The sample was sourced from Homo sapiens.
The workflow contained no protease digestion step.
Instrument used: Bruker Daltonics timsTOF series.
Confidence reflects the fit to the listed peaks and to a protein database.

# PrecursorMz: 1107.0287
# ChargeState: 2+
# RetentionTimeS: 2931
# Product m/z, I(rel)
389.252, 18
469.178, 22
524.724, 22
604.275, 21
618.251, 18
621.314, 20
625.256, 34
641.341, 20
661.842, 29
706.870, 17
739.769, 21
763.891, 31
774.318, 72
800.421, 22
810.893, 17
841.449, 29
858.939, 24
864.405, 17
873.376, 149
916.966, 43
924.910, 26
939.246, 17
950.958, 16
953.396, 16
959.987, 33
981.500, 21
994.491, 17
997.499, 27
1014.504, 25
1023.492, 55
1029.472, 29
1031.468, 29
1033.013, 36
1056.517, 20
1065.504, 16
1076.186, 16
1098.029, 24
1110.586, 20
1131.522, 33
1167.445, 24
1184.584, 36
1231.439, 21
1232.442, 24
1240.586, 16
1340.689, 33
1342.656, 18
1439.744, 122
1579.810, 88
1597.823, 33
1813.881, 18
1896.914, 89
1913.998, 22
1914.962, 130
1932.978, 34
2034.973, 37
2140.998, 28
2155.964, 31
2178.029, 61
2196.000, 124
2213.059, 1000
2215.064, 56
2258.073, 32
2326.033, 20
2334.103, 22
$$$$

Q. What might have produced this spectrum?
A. LAENGRLSNTQGVVSAFSTMM - high

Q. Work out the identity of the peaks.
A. y(4) at 469.178; y(7) at 774.318; y(8) at 873.376; y(10) at 1029.472; b(6) at 641.341; b(8) at 841.449; b(10) at 1056.517; b(11) at 1184.584; b(12)²⁺ at 621.314; b(13) at 1340.689; b(14) at 1439.744; b(15)²⁺ at 763.891; b(16) at 1597.823; b(19) at 1932.978; y(12)-H2O at 1240.586; b(13)-H2O²⁺ at 661.842; b(16)-H2O at 1579.810; b(18)-H2O at 1813.881; b(19)-H2O at 1914.962; b(20)-H2O²⁺ at 1023.492; p-H2O²⁺ at 1098.029; p at 2213.059

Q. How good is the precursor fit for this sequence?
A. Theoretical m/z 1107.0381; mass error -8.5 ppm.

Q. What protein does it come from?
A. ATP synthase peripheral stalk subunit OSCP, mitochondrial (ATP5PO, P48047), residues 112 to 132.

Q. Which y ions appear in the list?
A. y4, y7, y8 and y10.